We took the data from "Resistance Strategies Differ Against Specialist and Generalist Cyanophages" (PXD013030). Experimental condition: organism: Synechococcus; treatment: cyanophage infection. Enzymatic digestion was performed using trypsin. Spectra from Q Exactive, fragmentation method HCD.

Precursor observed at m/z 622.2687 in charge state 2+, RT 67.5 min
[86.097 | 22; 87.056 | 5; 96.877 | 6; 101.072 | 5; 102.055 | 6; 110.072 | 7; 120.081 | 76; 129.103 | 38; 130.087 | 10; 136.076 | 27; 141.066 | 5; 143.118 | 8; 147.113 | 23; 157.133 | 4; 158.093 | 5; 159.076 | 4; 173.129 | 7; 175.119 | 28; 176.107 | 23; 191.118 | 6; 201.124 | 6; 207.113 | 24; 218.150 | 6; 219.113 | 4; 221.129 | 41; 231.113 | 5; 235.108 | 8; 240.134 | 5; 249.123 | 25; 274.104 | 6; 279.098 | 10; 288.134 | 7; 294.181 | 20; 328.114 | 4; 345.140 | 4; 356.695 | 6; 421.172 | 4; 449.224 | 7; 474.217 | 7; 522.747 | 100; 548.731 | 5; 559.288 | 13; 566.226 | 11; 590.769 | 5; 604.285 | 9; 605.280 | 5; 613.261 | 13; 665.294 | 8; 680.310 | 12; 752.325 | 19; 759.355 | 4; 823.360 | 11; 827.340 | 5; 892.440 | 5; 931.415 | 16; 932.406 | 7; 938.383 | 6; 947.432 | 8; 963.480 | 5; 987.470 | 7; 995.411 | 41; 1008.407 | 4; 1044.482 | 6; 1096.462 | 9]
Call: FTGDASVM[Oxidation]EDR
Estimated confidence: secure, 99%
Modified residues: oxidation on M8
Matched intensity: 41%
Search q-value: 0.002
Neutral mass: 1242.523 Da
Residues the ladder does not order: M8-D10
Peak identities: [(102.06, "imm. E"), (120.08, "imm. F"), (158.09, "y(1)-NH3"), (175.12, "y(1)"), (221.13, "a(2)"), (231.11, "b(2)-H2O"), (249.12, "b(2)"), (274.10, "internal TGD"), (288.13, "b(3)-H2O"), (345.14, "internal TGDA"), (421.17, "b(4)"), (548.73, "y(10) 2+"), (566.23, "y(4)"), (613.26, "parent-H2O 2+"), (665.29, "y(5)"), (752.33, "y(6)"), (823.36, "y(7)"), (931.42, "y(9)-CH4SO"), (938.38, "y(8)"), (995.41, "y(9)"), (1096.46, "y(10)")]